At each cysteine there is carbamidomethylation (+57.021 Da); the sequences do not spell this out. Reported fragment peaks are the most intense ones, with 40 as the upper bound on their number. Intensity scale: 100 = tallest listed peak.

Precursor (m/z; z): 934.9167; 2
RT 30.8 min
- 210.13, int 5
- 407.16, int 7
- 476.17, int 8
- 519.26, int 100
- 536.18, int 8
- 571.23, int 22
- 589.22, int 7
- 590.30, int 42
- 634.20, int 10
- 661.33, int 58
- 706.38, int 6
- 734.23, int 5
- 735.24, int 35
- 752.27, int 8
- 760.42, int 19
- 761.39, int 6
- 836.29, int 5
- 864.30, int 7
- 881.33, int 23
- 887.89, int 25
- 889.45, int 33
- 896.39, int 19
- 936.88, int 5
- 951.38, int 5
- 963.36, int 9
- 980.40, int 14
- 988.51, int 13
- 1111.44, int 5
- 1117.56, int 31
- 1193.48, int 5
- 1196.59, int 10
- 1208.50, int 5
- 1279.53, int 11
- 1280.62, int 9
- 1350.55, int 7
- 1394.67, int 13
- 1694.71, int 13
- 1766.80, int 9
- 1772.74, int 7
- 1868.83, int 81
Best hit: ETDENYEVEVAAPGMSK 99%
Mods: none
Precursor error: +2.3 ppm
Share of listed intensity explained: 72%
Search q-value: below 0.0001
Protein match: Heat shock protein Hsp20 (Fjoh_4413, A5FBJ9)
Position in protein: 49-65
Protein's organism: Flavobacterium johnsoniae
Precursor neutral mass: 1867.819 Da
Ion assignments: 519.26 (y5), 590.30 (y6 +A), 661.33 (y7 +A), 889.45 (y9 +EV), 988.51 (y10 +V), 1117.56 (y11 +E), 1280.62 (y12 +Y), 1394.67 (y13 +N), 589.22 (b5), 752.27 (b6 +Y), 881.33 (b7 +E), 980.40 (b8 +V), 1208.50 (b10 +EV), 1279.53 (b11 +A), 1350.55 (b12 +A), 735.24 (b6-NH3), 864.30 (b7-NH3), 963.36 (b8-NH3), 1868.83 (p), 407.16 (internal ENY)

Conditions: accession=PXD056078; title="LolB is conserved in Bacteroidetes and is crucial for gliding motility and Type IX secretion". The material is from Flavobacterium johnsoniae. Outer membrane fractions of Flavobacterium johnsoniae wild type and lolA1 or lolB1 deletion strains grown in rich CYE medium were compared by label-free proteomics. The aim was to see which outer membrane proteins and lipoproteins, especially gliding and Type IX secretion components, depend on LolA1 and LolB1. The digesting enzyme was trypsin. MS used: timsTOF Pro.